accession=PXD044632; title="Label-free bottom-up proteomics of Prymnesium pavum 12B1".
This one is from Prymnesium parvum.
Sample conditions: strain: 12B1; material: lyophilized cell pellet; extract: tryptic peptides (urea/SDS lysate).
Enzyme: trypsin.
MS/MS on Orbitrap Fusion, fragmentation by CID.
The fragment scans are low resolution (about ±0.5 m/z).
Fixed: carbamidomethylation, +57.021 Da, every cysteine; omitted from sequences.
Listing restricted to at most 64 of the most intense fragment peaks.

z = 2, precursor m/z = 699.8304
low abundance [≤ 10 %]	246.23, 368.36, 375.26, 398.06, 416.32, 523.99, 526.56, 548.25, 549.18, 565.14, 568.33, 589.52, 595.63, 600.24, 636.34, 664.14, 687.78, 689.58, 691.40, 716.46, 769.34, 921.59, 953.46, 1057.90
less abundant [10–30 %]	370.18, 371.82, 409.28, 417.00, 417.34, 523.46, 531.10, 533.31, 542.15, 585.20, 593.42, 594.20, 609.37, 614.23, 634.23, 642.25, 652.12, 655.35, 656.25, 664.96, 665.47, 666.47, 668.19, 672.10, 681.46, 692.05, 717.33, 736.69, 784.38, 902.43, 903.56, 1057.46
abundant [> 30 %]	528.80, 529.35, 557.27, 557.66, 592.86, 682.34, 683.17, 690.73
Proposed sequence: DVAGPGPSGQSAAER
Estimated confidence: near certain, 99%
Lower-ranked matches: nothing close
Modified residues: none; Theoretical neutral mass: 1397.6535 Da; Precursor error: -5.2 ppm; Share of listed intensity explained: 30%; Bond coverage: 8 of 14; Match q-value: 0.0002; From protein: Transcription elongation factor Eaf N-terminal domain-containing protein (AB1Y20_023045, A0AB34JCX4); Residues: 104-118; Observed mass: 1397.646 Da; Order not fixed by the main ion series: D1-V2, P5-G6, P7-S8, G9-Q10, A13-R15
Fragment ions: 375.26 y3 | 533.31 y5 | 902.43 y9 | 528.80 y11(2+) | 557.27 y12(2+) | 592.86 y13(2+) | 681.46 b8 | 953.46 b11 | 690.73 parent-18(2+) | 903.56 y9 iso1